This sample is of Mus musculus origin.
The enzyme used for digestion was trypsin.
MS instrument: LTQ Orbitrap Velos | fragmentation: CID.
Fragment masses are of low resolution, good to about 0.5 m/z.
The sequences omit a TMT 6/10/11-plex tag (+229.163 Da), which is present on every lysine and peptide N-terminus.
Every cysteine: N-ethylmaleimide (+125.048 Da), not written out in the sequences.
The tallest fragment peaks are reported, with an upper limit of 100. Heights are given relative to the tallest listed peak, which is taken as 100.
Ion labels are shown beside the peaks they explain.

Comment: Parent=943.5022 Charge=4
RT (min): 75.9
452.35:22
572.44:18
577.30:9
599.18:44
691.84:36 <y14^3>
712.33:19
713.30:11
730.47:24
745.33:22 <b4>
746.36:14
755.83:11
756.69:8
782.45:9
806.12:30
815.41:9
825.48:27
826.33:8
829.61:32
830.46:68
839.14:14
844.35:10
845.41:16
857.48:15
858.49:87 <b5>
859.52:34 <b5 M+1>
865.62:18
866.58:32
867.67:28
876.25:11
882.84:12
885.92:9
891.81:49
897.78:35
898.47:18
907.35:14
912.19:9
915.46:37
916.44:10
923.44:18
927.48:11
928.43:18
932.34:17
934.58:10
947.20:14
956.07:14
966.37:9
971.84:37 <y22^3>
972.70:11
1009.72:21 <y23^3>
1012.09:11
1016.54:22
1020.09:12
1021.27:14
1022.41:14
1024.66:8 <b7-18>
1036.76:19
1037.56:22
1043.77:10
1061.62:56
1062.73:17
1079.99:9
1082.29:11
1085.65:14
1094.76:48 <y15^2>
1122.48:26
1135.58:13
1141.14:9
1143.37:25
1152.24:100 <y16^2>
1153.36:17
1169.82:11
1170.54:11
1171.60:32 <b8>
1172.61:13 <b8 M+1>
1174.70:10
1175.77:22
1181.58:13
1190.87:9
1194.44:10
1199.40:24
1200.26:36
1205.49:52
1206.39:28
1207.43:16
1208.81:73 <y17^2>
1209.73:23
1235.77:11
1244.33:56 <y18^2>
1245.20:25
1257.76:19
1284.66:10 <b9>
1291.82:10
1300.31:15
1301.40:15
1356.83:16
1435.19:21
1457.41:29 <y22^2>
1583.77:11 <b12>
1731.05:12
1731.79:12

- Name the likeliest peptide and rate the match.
  LWSEIPSEIAIDDYDSSGTSKDEIKER (probable)

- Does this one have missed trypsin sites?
  2 found, after K21 and K25.

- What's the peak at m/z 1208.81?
  The m/z 1208.81 peak is y17^2, meaning the last 17 residues (IDDYDSSGTSKDEIKER), charge 2+.